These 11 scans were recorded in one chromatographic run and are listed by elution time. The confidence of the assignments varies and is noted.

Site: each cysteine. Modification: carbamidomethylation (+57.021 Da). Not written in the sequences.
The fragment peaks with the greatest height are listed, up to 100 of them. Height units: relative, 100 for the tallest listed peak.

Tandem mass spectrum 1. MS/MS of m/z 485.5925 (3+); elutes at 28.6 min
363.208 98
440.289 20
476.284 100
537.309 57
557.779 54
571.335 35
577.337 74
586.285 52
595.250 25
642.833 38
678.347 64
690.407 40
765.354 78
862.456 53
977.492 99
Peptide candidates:
* VALGHDGDLTLTSR | 99%
Matched intensity: 73%
Ion assignments:
y4+ 476.284
y9+ 977.492
b8+ 765.354
y5+ 577.337
y13++ 678.347
y10++ 557.779
y8+ 862.456
y11++ 586.285
y6+ 690.407
y12++ 642.833

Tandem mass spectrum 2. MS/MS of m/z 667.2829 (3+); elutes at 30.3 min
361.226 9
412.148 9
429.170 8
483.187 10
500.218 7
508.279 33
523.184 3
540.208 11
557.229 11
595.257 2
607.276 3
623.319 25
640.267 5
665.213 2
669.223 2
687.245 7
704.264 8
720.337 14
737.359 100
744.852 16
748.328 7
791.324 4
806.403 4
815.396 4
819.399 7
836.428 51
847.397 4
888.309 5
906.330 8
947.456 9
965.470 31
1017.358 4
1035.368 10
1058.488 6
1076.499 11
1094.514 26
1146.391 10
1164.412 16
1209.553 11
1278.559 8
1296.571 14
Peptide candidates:
* QDGQAGM[+15.9949]SDEEVNDFVSR | 99%
Matched intensity: 89%
Ion assignments:
y6+ 737.359
y7+ 836.428
y4+ 508.279
y8+ 965.470
y9+ 1094.514
y5+ 623.319
b11+ 1164.412
y6-NH3+ 720.337
y11+ 1296.571
y9-H2O+ 1076.499
b6+ 557.229
b6-NH3+ 540.208
y10+ 1209.553
b11-H2O+ 1146.391
b5-NH3+ 483.187
b10+ 1035.368
b4-NH3+ 412.148
y3+ 361.226
y8-H2O+ 947.456
b7+ 704.264
y11-H2O+ 1278.559
b9+ 906.330
b4+ 429.170
y7-NH3+ 819.399
b7-NH3+ 687.245
b5+ 500.218
b9-H2O+ 888.309
y11-NH3++ 640.267
b10-H2O+ 1017.358

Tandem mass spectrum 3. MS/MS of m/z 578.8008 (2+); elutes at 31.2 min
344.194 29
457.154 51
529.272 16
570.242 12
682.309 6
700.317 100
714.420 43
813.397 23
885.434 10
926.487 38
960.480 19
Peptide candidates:
* VMLLPEDDPK | 90%
Matched intensity: 76%
Ion assignments:
y6+ 700.317
int(PEDD) 457.154
y8+ 926.487
b3+ 344.194
y7+ 813.397
y9++ 529.272
y6-H2O+ 682.309

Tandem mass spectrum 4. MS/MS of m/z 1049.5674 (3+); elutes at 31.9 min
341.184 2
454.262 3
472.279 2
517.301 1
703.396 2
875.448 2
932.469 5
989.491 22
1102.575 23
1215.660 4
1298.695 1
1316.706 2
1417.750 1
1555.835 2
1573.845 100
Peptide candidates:
* [-17.0265]-QLTQMFLAIIFFHTSEYILAIAIHGASK | 40%
Ion assignments:
b13+ 1573.845
b13-H2O+ 1555.835

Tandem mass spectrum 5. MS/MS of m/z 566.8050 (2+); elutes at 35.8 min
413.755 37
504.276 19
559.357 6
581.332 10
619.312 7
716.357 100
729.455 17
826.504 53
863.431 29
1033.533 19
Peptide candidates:
* VGLFPDSLER | 99%
Matched intensity: 59%
Ion assignments:
b7+ 716.357
y7+ 863.431
y9+ 1033.533
y4+ 504.276
y5+ 619.312

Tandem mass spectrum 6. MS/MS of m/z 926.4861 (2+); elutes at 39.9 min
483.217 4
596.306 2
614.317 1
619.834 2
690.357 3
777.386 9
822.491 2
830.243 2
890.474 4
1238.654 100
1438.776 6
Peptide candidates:
* NIDASIPTGTIFGIYNR | 60%
Ion assignments:
y11+ 1238.654
y13+ 1438.776
b5-H2O+ 483.217
b6-H2O+ 596.306
y11++ 619.834
b6+ 614.317

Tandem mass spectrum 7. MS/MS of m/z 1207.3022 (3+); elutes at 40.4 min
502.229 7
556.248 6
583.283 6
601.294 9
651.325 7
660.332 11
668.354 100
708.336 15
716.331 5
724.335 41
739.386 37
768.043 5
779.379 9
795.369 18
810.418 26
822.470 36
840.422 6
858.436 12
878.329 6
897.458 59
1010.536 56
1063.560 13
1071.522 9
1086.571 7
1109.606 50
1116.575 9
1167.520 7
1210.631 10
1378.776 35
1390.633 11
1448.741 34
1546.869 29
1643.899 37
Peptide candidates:
* SGTQGAVTGVGLSIGYPTASDGPPAGLVVISAAPGGPANR | 90%
Matched intensity: 77%
Ion assignments:
y7+ 668.354
y10+ 897.458
y11+ 1010.536
y12+ 1109.606
y8+ 739.386
y18+ 1643.899
y18++ 822.470
y15+ 1378.776
b16+ 1448.741
y17+ 1546.869
y9+ 810.418
b10+ 858.436
b14-H2O+ 1210.631
b7+ 601.294
y24++ 1086.571
y7-NH3+ 651.325
b6+ 502.229
b10-H2O+ 840.422
b7-H2O+ 583.283

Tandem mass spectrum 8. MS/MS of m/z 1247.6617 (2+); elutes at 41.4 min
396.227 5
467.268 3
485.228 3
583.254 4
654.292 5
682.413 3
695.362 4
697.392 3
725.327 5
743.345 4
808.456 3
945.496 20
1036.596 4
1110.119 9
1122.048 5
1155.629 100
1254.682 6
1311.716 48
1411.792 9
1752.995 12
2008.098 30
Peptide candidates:
* EM[+15.9949]PIGGAALDLVGVPLPEETISAAK | 90%
Matched intensity: 81%
Ion assignments:
y11+ 1155.629
y13+ 1311.716
y21+ 2008.098
y9+ 945.496
y12+ 1254.682
b7-H2O+ 654.292
int(PIGGA) 396.227
b8-H2O+ 725.327
b6-H2O+ 583.254
b8+ 743.345
y14-NH3++ 697.392

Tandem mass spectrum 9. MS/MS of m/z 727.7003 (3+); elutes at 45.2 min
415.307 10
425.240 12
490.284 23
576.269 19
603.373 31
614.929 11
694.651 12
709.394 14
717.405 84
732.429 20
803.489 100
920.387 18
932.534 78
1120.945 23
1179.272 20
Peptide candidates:
* AEVFESQETDIESLLETLK | 90%
Matched intensity: 53%
Ion assignments:
y7+ 803.489
y8+ 932.534
y5+ 603.373
y4+ 490.284
b5+ 576.269

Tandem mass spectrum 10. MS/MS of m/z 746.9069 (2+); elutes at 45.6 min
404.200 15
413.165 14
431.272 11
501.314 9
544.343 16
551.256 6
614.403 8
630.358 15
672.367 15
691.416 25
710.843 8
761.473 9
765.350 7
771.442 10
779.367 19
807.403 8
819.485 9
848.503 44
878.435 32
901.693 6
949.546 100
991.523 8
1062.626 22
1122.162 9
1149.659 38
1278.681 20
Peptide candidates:
* DVESLTSFLNLVR | 99%
Matched intensity: 55%
Ion assignments:
y8+ 949.546
y7+ 848.503
y10+ 1149.659
y9+ 1062.626
y11+ 1278.681
b4-H2O+ 413.165
y6+ 761.473
y4+ 501.314
y5+ 614.403

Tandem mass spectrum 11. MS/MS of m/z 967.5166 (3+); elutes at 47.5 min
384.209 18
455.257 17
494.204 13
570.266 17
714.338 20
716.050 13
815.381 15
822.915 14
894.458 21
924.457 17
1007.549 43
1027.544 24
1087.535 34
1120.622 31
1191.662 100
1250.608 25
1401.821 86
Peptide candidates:
* IGDSNQVTLVDSVGNPIAILNDIEIYK | 90%
Matched intensity: 67%
Ion assignments:
y10+ 1191.662
y12+ 1401.821
y8+ 1007.549
y9+ 1120.622
b10+ 1027.544
y7+ 894.458
b7+ 714.338
b8+ 815.381

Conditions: Sample source (organism): Arabidopsis thaliana. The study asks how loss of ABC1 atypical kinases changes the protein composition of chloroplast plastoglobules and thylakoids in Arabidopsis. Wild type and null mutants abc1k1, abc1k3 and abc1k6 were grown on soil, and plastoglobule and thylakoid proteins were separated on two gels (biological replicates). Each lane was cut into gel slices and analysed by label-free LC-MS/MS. Conditions of this sample: strain: Col-0; time: 2.5 weeks growth; medium: soil, 16 hour photoperiod. enzyme=trypsin. Spectra from Q Exactive.